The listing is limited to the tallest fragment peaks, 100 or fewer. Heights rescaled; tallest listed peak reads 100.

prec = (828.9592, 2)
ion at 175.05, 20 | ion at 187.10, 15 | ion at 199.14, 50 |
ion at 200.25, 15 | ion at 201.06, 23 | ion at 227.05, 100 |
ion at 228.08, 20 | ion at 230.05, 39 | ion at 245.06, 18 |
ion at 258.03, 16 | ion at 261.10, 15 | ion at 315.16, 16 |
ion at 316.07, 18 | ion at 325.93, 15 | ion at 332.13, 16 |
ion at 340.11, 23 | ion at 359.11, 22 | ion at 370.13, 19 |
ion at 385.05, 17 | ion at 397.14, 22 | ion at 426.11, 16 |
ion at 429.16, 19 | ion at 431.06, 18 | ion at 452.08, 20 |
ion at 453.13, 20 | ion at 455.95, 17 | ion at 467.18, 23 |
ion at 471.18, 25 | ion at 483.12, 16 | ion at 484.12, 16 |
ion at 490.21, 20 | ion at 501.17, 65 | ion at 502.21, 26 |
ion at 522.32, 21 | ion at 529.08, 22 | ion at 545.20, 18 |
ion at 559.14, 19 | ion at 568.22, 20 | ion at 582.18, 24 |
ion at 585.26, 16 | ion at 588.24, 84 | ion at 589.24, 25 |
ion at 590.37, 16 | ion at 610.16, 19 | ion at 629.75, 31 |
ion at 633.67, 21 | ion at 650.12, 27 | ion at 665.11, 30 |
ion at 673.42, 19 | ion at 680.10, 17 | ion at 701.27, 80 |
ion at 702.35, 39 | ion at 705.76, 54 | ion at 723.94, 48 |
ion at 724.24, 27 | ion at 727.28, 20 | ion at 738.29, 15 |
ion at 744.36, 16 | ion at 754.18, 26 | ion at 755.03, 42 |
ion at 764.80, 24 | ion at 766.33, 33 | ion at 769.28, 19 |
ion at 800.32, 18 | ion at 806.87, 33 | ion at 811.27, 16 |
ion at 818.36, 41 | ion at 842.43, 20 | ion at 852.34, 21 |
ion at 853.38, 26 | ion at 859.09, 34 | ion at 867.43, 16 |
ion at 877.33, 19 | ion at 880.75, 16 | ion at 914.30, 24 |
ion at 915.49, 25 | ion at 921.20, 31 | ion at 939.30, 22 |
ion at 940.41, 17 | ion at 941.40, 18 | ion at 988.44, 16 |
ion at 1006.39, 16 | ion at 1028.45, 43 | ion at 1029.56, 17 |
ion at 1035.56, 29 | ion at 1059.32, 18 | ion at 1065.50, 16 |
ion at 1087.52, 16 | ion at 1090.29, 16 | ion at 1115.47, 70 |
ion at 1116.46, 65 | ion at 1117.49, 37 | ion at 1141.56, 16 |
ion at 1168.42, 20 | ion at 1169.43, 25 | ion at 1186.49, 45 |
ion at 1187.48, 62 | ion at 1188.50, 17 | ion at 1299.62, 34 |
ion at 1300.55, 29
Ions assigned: y1 +R (175.05); y5 (501.17); y6 +S (588.24); y7 +L (701.27); y8 +V (800.32); y9 +N (914.30); y10 +N (1028.45); y11 +S (1115.47); y12 +A (1186.49); y13 +L (1299.62); b2 +LL (227.05); b4 +ML (471.18); y3-NH3 (316.07); y5-H2O (483.12); y5-NH3 (484.12); b3-H2O (340.11); a2 (199.14); y5+i (502.21); y6+i (589.24); y7+i (702.35); y10+i (1029.56); y13+i (1300.55)
Putative peptide: LLMLASNNVLSPATGR (confident)
Modifications: none
Chemical formula: C71H125N21O22S
From protein: DNA-directed RNA polymerase subunit gamma (rpoC1, Q110H2)
Order taken from the database: P12-G15

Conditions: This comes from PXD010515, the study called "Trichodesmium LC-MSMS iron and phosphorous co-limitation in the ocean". Sample origin: Trichodesmium erythraeum IMS101. Sample conditions: strain: IMS101. Proteolysis was carried out with trypsin. The mass spectrometer used for acquisition was Orbitrap Fusion. Expect fragment mass errors of up to 0.5 m/z.